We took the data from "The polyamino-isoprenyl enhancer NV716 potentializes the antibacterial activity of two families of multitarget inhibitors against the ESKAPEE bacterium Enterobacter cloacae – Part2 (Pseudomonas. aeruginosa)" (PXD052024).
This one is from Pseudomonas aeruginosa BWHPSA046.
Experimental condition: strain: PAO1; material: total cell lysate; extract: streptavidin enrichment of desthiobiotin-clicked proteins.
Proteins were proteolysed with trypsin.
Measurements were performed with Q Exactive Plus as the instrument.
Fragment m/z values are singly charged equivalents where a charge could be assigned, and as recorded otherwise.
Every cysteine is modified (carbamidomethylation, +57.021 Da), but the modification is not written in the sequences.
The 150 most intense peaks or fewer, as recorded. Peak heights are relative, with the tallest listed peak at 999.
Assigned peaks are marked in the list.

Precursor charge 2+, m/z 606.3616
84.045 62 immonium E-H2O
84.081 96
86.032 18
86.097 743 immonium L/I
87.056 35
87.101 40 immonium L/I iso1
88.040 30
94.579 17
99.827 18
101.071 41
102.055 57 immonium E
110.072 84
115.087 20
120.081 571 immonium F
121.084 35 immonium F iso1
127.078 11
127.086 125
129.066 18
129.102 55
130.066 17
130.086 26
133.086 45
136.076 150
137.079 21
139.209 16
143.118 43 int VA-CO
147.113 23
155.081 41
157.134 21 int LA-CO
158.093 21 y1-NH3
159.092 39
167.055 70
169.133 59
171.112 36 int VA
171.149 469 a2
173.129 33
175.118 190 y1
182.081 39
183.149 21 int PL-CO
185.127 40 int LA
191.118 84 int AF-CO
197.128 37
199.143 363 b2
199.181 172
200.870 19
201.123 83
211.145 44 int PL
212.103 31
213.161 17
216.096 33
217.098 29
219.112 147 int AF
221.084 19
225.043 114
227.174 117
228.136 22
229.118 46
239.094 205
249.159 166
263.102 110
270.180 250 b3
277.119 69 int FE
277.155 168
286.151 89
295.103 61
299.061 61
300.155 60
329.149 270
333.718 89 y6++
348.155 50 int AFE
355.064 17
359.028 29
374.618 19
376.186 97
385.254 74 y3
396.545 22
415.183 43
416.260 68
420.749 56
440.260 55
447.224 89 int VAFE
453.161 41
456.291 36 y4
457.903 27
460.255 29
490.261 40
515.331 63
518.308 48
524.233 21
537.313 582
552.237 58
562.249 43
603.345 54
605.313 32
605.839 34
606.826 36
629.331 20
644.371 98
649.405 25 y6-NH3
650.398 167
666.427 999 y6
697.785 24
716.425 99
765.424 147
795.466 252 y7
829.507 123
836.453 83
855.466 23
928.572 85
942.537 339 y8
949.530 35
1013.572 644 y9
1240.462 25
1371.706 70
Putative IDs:
1. VVAFEPLAPIR	99%
Mods: none
Formula: C58H94N14O14
Calculated monoisotopic mass: 1210.7074 Da
Error: +1.0 ppm
Matched intensity: 51%
Bonds covered: 7 of 10
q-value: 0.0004
Source protein: AMB antimetabolite synthetase AmbE (ambE, Q9I1H3)
Location: 971-981
Taxon: Pseudomonas aeruginosa
Measured neutral mass: 1210.709 Da
Stretches of unproven order: P6-L7, P9-I10